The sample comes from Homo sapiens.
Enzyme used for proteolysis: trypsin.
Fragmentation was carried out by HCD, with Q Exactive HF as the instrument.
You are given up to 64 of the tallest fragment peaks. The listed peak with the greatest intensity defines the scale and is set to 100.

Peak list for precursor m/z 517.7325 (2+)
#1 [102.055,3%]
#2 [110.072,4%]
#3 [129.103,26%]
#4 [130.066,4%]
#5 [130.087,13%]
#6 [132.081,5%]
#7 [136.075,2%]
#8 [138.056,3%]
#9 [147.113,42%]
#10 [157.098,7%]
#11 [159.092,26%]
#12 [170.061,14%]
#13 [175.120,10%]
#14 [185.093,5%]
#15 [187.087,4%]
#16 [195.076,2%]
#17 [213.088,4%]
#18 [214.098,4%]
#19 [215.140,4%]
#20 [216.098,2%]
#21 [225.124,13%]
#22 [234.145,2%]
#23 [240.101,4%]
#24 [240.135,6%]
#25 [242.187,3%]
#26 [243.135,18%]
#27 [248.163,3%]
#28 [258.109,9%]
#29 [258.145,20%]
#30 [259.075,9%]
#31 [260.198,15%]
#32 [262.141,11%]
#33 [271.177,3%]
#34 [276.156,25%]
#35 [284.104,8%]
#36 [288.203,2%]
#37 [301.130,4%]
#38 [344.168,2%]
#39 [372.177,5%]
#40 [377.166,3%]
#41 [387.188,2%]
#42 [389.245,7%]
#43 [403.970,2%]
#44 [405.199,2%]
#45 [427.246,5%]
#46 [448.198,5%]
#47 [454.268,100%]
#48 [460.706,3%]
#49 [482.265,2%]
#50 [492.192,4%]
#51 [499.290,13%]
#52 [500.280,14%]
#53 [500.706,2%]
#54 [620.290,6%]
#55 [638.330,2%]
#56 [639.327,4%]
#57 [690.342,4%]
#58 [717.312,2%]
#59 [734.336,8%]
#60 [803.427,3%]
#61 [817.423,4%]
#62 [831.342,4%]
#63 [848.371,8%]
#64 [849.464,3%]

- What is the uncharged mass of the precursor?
  Taking the proton mass 1.00728 off the m/z and then multiplying by 2 gives 1033.450 Da.

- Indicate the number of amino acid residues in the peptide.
  9 residues long.

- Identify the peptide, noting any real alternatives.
    WNNTAADDK [confident]

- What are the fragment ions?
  {"147.113": "y1 +K", "262.141": "y2 +D", "377.166": "y3 +D", "448.198": "y4 +A", "620.290": "y6 +TA", "734.336": "y7 +N", "848.371": "y8 +N", "301.130": "b2 +WN", "129.103": "y1-18", "130.087": "y1-17", "717.312": "y7-17", "831.342": "y8-17", "284.104": "b2-17", "258.109": "int. AAD", "159.092": "Imm-W"}